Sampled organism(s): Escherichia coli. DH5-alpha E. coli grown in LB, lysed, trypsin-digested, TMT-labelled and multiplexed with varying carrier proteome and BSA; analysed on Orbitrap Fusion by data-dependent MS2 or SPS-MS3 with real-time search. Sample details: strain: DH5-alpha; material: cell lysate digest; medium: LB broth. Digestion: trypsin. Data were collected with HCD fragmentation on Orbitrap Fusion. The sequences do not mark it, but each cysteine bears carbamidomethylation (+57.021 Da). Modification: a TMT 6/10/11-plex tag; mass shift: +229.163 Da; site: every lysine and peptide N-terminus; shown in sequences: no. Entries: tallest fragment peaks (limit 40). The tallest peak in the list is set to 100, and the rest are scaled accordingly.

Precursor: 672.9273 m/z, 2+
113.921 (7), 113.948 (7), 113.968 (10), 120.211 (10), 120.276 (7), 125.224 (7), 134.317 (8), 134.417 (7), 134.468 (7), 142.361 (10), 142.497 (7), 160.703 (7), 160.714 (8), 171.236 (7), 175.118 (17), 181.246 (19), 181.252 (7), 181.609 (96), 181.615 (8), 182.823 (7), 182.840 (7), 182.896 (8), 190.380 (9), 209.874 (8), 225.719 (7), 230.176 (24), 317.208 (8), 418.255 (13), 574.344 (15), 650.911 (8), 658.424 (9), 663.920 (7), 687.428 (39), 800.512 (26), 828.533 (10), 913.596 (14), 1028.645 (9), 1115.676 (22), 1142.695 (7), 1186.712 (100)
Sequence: STVGIILVTGR
ID confidence: firm
Modified residues: only the fixed ones
Elemental formula: C57[13C]4H110N15[15N]O17
Calculated monoisotopic mass: 1343.8339 Da
Precursor mass error: +4.5 ppm
Explained intensity: 27%
Taxon: Escherichia coli
Precursor neutral mass: 1343.840 Da
Order not shown by the fragments: V8-G10
Assigned peaks: y1 175.118; y6 658.424; y8 828.533; y10 1028.645; b1 317.208; b2 418.255; b4 574.344; b5 687.428; b6 800.512; b7 913.596; p-H2O^2 663.920